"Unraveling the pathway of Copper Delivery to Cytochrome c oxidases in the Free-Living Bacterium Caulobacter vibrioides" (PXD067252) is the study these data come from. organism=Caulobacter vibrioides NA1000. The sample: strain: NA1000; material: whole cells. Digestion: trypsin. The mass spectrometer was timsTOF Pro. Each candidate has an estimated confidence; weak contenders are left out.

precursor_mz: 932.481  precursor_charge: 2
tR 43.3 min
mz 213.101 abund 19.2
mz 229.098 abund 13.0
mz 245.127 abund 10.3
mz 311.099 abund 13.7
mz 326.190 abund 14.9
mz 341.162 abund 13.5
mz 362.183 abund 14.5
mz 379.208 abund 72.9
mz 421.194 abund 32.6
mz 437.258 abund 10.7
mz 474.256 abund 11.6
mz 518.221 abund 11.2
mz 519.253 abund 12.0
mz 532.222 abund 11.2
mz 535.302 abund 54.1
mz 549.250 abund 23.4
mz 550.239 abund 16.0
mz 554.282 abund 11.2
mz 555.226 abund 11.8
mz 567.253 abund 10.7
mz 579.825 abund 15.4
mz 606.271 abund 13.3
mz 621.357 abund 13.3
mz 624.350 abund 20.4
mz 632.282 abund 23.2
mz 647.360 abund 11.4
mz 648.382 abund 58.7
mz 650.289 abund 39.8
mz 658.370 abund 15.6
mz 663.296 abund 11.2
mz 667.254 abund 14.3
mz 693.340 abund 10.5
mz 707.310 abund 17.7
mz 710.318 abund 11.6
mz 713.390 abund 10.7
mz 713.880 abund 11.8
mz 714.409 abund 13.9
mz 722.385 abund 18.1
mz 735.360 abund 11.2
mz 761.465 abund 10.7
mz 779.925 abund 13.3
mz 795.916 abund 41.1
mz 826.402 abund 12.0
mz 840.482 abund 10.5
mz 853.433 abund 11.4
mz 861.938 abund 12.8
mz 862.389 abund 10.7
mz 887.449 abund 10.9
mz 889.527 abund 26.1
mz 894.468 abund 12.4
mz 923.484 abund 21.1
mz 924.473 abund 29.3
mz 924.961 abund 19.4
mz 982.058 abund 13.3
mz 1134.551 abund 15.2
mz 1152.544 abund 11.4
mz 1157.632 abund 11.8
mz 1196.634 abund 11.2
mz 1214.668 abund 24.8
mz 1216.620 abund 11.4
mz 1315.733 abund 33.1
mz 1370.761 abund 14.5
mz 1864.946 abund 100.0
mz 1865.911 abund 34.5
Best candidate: AAMFQTGPGNGALIGVFGR (confidence 99%)
Elemental formula: C83H130N24O23S
Calculated monoisotopic mass: 1862.9461 Da
Explained intensity: 46%
Backbone bonds with an ion: 10 of 18
Protein: Vacuolar membrane protease (CCNA_03445, A0A0H3CEY6)
Observed mass: 1862.947 Da
Order not fixed by the main ion series: A1-M3, P8-N10, G11-A12, G15-V16, F17-R19
Ions assigned:
mz 213.101 abund 19.2 unassigned
mz 229.098 abund 13.0 unassigned
mz 245.127 abund 10.3 unassigned
mz 311.099 abund 13.7 unassigned
mz 326.190 abund 14.9 unassigned
mz 341.162 abund 13.5 unassigned
mz 362.183 abund 14.5 y3-NH3
mz 379.208 abund 72.9 y3
mz 421.194 abund 32.6 b4
mz 437.258 abund 10.7 unassigned
mz 474.256 abund 11.6 unassigned
mz 518.221 abund 11.2 unassigned
mz 519.253 abund 12.0 unassigned
mz 532.222 abund 11.2 b5-NH3
mz 535.302 abund 54.1 y5
mz 549.250 abund 23.4 b5
mz 550.239 abund 16.0 unassigned
mz 554.282 abund 11.2 unassigned
mz 555.226 abund 11.8 unassigned
mz 567.253 abund 10.7 unassigned
mz 579.825 abund 15.4 unassigned
mz 606.271 abund 13.3 unassigned
mz 621.357 abund 13.3 unassigned
mz 624.350 abund 20.4 unassigned
mz 632.282 abund 23.2 b6-H2O
mz 647.360 abund 11.4 unassigned
mz 648.382 abund 58.7 y6
mz 650.289 abund 39.8 b6
mz 658.370 abund 15.6 y14++
mz 663.296 abund 11.2 unassigned
mz 667.254 abund 14.3 unassigned
mz 693.340 abund 10.5 unassigned
mz 707.310 abund 17.7 b7
mz 710.318 abund 11.6 unassigned
mz 713.390 abund 10.7 y15-H2O++
mz 713.880 abund 11.8 y15-NH3++
mz 714.409 abund 13.9 unassigned
mz 722.385 abund 18.1 y15++
mz 735.360 abund 11.2 unassigned
mz 761.465 abund 10.7 y7
mz 779.925 abund 13.3 unassigned
mz 795.916 abund 41.1 y16++
mz 826.402 abund 12.0 unassigned
mz 840.482 abund 10.5 unassigned
mz 853.433 abund 11.4 unassigned
mz 861.938 abund 12.8 unassigned
mz 862.389 abund 10.7 unassigned
mz 887.449 abund 10.9 unassigned
mz 889.527 abund 26.1 y9
mz 894.468 abund 12.4 unassigned
mz 923.484 abund 21.1 precursor-H2O++
mz 924.473 abund 29.3 unassigned
mz 924.961 abund 19.4 unassigned
mz 982.058 abund 13.3 unassigned
mz 1134.551 abund 15.2 unassigned
mz 1152.544 abund 11.4 unassigned
mz 1157.632 abund 11.8 y12
mz 1196.634 abund 11.2 unassigned
mz 1214.668 abund 24.8 y13
mz 1216.620 abund 11.4 unassigned
mz 1315.733 abund 33.1 y14
mz 1370.761 abund 14.5 unassigned
mz 1864.946 abund 100.0 unassigned
mz 1865.911 abund 34.5 unassigned